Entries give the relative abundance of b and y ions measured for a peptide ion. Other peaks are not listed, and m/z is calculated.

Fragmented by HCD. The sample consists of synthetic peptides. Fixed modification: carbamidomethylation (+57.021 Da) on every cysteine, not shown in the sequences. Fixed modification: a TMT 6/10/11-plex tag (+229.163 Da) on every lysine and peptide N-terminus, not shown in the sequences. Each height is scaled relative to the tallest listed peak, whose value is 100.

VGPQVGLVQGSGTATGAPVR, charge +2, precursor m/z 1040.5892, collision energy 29
175.119 24 y1
274.187 1 y2
329.239 100 b1
371.240 23 y3
386.260 50 b2
442.277 6 y4
483.313 3 b3
499.299 10 y5
600.346 8 y6
611.371 44 b4
671.383 8 y7
710.440 53 b5
767.461 23 b6
772.431 3 y8
829.453 10 y9
847.963 6 y18^2
876.474 6 y19^2
880.545 36 b7
916.485 8 y10
973.506 36 y11
979.614 37 b8
1101.565 44 y12
1107.672 21 b9
1164.694 6 b10
1200.633 32 y13
1251.726 6 b11
1308.747 4 b12
1313.717 13 y14
1370.739 76 y15
1409.795 4 b13
1469.807 20 y16
1480.832 6 b14
1581.880 5 b15
1597.866 4 y17
1638.901 3 b16
1694.918 22 y18
1709.938 12 b17
1751.940 55 y19
1906.060 5 b19

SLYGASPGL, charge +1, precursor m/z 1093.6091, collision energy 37
189.123 2 y2
286.176 24 y3
317.202 84 b1
373.208 5 y4
430.286 80 b2
593.350 57 b3
650.371 100 b4
721.408 73 b5
808.440 36 b6
962.514 3 b8

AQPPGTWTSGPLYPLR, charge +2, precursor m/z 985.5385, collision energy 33
175.119 8 y1
301.207 44 b1
385.256 11 y3
429.266 100 b2
526.319 5 b3
548.319 3 y4
680.393 1 b5
722.883 4 y13^2
758.456 3 y6
771.409 39 y14^2
781.441 3 b6
815.477 4 y7
902.509 4 y8
967.520 2 b7
1003.557 5 y9
1068.568 1 b8
1155.600 1 b9
1189.636 3 y10
1212.621 2 b10
1347.706 2 y12
1444.758 7 y13
1541.811 17 y14